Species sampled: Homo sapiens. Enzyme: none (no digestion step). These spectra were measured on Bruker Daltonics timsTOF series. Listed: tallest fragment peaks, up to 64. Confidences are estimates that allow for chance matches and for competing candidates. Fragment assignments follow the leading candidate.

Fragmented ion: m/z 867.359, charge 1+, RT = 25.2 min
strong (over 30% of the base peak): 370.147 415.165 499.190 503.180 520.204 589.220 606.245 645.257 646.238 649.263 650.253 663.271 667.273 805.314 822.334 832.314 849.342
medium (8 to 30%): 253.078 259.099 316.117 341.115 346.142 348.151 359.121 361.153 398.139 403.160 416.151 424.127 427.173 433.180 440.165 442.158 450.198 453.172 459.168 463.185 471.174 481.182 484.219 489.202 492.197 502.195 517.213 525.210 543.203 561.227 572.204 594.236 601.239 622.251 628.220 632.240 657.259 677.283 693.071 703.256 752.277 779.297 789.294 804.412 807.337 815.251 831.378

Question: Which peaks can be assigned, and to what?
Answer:
  433.180 y4
  520.204 y5 +S
  667.273 y6 +F
  348.151 b3 +AEF
  492.197 b5 +SG
  606.245 b6 +N
  663.271 b7 +G
  415.165 y4-H2O
  416.151 y4-NH3
  502.195 y5-H2O
  503.180 y5-NH3
  649.263 y6-H2O
  650.253 y6-NH3
  779.297 y7-NH3
  589.220 b6-NH3
  645.257 b7-H2O
  646.238 b7-NH3
  849.342 precursor-H2O
  259.099 internal SGN
  316.117 internal SGNG

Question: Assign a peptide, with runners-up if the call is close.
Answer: AEFSGNGW
ID confidence: high
Alternative assignments: none

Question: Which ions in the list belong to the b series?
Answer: b3, b5, b6 and b7.

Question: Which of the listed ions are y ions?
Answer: y4, y5 and y6.

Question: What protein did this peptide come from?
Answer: CD209 antigen (CD209, Q9NNX6), residues 357 to 364.

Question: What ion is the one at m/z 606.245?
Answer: m/z 606.245 is identified as b6, representing the first 6 residues (AEFSGN), charge 1+.